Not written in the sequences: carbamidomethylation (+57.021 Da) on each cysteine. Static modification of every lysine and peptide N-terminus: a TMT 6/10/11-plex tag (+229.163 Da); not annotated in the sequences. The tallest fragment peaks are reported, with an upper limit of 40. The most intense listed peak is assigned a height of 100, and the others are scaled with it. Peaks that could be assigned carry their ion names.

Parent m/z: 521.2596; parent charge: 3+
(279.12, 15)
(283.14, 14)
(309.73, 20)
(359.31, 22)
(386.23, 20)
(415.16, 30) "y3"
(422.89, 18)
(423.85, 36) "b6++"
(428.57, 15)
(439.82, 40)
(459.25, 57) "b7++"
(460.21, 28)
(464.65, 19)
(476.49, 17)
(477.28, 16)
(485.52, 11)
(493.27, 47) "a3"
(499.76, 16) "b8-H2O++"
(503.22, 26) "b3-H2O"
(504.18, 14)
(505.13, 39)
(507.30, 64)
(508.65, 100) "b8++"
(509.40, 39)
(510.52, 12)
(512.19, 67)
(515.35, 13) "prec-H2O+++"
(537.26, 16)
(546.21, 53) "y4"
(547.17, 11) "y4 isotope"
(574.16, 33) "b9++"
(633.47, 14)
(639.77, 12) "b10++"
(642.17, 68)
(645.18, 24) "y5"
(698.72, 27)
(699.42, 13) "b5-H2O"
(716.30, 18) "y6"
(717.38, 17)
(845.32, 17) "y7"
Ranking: {"GSFPVEAVMMQH": 0.90}
Modifications: only the fixed ones
Chemical formula: C66[13C]4H109N16[15N]O19S2
Mass error: -4.0 ppm
Matched intensity: 45%
Cleavages seen: 6 of 11
Taxon: Rattus norvegicus
Neutral mass: 1560.757 Da
Residues whose order the peaks leave open: G1-V5, Q11-H12

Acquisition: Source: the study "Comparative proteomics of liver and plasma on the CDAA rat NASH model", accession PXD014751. Sampled organism(s): Rattus norvegicus. Sample details: strain: Han Wistar (RjHan:WI); time: 12 weeks on diet; diet: CDAA and CSAA animals mixed in one TMT plex. The proteins were cleaved with trypsin. Spectra from Orbitrap Fusion Lumos, fragmentation method CID. The fragment scans are low resolution (about ±0.5 m/z).